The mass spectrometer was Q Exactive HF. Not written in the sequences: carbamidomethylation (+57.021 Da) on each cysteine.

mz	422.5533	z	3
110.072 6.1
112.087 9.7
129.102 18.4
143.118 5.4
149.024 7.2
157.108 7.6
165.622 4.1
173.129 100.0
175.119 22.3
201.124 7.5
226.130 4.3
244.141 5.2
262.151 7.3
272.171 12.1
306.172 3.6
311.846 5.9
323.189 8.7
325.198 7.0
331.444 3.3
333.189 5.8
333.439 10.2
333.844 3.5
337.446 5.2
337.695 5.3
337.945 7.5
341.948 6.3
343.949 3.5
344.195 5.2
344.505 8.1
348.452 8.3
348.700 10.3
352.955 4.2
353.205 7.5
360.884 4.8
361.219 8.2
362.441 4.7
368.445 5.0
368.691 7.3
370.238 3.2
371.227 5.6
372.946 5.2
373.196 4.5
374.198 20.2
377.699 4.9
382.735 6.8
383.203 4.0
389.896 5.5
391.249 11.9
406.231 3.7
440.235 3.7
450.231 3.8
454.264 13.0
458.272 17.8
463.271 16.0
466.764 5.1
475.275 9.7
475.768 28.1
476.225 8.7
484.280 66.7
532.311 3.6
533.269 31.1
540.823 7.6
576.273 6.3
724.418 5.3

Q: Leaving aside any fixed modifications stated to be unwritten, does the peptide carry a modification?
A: Yes, as follows: phosphorylation on S9.

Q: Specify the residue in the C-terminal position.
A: R, that is, arginine.

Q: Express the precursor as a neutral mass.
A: 1264.638 Da, obtained as 3 × (m/z − 1.00728).

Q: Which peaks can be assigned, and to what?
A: {"y1 +R": 175.119, "y6 2+": 440.235, "y8 2+ +GE": 533.269, "b2 +SL": 201.124, "y1-H2O": 157.108, "y2-H3PO4": 244.141, "y6-H3PO4 2+": 391.249, "y8-H3PO4 2+": 484.280, "y9-H3PO4 2+": 540.823, "b8-NH3 2+": 454.264, "a2": 173.129, "precursor-H3PO4 3+": 389.896, "R-NH3 immonium": 112.087}

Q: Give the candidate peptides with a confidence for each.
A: SLGEKPRRS(ph)R
Confidence: almost certain